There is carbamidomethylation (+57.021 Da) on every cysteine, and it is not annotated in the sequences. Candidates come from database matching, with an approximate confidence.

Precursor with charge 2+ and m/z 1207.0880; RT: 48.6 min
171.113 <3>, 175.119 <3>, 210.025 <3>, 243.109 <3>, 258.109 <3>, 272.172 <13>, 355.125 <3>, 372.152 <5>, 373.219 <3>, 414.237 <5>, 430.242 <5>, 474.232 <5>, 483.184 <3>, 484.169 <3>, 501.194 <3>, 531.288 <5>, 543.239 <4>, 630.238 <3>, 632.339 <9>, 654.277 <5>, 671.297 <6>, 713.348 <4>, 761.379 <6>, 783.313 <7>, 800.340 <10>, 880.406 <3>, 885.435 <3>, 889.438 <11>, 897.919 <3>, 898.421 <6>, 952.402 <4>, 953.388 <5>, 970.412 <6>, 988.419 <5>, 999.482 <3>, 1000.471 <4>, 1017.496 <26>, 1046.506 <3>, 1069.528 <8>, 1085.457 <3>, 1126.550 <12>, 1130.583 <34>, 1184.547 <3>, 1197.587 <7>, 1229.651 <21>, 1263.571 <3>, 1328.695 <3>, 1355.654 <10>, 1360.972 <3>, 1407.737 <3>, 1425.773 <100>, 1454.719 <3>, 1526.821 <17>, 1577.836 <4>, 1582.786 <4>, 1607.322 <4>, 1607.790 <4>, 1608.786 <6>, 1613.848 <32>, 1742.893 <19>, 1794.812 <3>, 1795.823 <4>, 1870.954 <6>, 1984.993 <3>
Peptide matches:
  AVEENQESTPVVIQQETTGTPR | 0.90
Elemental formula: C100H165N29O40
Calculated monoisotopic mass: 2412.1769 Da
Cleavages seen: 18 of 21
Protein: Fibronectin (FN1, P02751)
Residues: 882-903
Peak labels: 175.119 y1; 272.172 y2; 373.219 y3; 430.242 y4; 531.288 y5; 632.339 y6; 761.379 y7; 889.438 y8; 1017.496 y9; 1130.583 y10; 1229.651 y11; 1425.773 y13; 1526.821 y14; 1613.848 y15; 1742.893 y16; 1870.954 y17; 1984.993 y18; 171.113 b2; 543.239 b5; 671.297 b6; 800.340 b7; 988.419 b9; 1184.547 b11; 999.482 y9-H2O; 1000.471 y9-NH3; 654.277 b6-NH3; 783.313 b7-NH3; 970.412 b9-H2O; 243.109 int NQ; 258.109 int QE; 372.152 int ENQ; 501.194 int EENQ

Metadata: Species of origin: Homo sapiens. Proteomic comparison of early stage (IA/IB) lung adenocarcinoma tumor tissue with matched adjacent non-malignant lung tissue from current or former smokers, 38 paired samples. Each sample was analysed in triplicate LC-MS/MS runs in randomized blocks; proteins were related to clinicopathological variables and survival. Sample conditions: material: lung tissue; clinical group: lung adenocarcinoma tumor; method: nanoLC-MS/MS, Q Exactive Plus, data-dependent, label-free. Frag. method: HCD.